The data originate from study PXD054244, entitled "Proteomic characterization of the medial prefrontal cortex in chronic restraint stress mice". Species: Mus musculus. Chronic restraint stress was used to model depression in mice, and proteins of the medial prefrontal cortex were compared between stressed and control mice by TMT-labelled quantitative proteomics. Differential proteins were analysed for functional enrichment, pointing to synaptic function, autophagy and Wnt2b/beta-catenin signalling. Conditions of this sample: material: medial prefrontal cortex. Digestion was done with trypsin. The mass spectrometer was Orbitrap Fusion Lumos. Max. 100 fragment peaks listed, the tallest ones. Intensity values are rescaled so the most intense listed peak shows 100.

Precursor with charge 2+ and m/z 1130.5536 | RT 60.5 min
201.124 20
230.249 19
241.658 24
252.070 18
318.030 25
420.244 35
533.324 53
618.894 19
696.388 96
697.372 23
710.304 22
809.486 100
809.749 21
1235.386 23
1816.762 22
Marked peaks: b1 (420.24), b2 (533.32), b3 (696.39), b4 (809.49), internal LS (201.12)
Assignment: [+304.2071]-DLYLPLSLDDSDSLGDSM [60%]